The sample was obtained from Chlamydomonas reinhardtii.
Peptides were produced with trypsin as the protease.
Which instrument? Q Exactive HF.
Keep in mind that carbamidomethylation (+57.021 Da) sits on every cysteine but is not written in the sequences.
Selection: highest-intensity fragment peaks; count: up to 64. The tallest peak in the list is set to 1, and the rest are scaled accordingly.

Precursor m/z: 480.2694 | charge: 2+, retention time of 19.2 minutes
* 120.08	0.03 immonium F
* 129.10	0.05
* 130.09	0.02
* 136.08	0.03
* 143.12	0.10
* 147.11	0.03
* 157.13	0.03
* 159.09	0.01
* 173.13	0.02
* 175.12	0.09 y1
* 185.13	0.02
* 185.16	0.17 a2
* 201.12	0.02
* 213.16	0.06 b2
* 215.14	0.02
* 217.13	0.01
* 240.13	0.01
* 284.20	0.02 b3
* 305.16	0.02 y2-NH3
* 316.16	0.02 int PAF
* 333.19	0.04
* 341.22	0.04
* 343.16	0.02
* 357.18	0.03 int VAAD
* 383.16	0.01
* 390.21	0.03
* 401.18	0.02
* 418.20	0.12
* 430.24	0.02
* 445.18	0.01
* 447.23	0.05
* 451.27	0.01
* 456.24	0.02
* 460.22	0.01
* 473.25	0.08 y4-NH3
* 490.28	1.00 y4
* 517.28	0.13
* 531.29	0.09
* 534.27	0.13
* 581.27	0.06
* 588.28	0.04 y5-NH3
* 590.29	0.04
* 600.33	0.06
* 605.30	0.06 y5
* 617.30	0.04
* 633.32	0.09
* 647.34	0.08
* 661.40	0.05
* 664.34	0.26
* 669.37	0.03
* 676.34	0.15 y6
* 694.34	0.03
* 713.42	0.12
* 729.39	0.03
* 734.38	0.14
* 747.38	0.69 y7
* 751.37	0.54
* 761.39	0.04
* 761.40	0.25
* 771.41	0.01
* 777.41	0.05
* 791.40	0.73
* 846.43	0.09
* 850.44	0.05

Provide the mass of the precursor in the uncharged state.
Evaluating 2 × (m/z − 1.00728) gives 958.524 Da.

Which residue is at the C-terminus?
Arginine, written R.

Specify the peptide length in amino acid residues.
Residues: 9.

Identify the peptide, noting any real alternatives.
LVAADPAFR (prob. 99%)

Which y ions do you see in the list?
y1, y4, y5, y6 and y7.